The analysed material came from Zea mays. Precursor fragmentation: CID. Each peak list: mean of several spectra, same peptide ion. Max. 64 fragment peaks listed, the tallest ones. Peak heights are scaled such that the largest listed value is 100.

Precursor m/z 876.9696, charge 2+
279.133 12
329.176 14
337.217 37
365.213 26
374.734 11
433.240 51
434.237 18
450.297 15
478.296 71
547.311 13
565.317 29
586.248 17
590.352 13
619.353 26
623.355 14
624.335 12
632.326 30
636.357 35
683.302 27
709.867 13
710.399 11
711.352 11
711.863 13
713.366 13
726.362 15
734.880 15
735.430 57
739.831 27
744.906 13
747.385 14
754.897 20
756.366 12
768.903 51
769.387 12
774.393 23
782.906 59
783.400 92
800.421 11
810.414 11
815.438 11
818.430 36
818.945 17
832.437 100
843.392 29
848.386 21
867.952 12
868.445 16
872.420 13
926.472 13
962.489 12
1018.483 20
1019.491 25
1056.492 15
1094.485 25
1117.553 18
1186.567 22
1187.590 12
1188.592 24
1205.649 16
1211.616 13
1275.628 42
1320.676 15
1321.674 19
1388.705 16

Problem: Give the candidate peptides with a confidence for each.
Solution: GPPLLSAVGLHYDPFVA
Match probability: 99%

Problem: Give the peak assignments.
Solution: a4 at 337.217; b4 at 365.213; y4 at 433.240; y4 iso1 at 434.237; a5 at 450.297; b5 at 478.296; b6-H2O at 547.311; b6 at 565.317; b7 at 636.357; b8 at 735.430; b15^2+ at 782.906; b15^2+ iso1 at 783.400; b16^2+ at 832.437; y7 at 848.386; parent-H2O^2+ at 867.952; parent-NH3^2+ at 868.445; y9 at 1018.483; y9 iso1 at 1019.491; y10 at 1117.553; y11 at 1188.592; b12 at 1205.649; y12 at 1275.628; b13 at 1320.676; b13 iso1 at 1321.674; y13 at 1388.705

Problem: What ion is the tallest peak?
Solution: At m/z 832.437: b16^2+, corresponding to the first 16 residues (GPPLLSAVGLHYDPFV), charge 2+.

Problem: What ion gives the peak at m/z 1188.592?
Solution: m/z 1188.592 represents y11, namely the last 11 residues (AVGLHYDPFVA), charge 1+.

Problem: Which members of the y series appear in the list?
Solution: y4, y7, y9, y10, y11, y12 and y13.

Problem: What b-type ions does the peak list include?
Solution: b4, b5, b6, b7, b8, b12, b13, b15 and b16.